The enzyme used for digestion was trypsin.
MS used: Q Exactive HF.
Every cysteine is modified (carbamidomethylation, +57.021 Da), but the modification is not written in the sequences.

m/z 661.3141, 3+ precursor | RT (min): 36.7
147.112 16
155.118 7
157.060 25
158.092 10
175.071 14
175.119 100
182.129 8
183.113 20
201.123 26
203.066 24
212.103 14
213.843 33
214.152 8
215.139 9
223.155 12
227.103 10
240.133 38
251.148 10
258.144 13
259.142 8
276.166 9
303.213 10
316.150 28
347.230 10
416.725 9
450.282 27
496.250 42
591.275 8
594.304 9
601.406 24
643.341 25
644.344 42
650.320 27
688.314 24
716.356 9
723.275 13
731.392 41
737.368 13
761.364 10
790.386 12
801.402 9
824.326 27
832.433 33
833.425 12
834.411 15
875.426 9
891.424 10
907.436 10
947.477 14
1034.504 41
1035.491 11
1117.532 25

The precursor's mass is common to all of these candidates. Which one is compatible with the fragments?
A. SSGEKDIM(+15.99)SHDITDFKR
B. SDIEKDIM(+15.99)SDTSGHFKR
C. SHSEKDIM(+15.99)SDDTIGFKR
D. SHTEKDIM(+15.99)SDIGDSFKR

B (SDIEKDIM(+15.99)SDTSGHFKR).

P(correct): 99%
Identified fragments:
175.12  y1
731.39  y6
1034.50  y9
832.43  y7
316.15  b3
450.28  y3
1117.53  y10-CH4SO
203.07  b2
688.31  b6
175.07  a2
947.48  y8
158.09  y1-NH3
303.21  y2
416.73  y7++
801.40  b7
591.28  y10++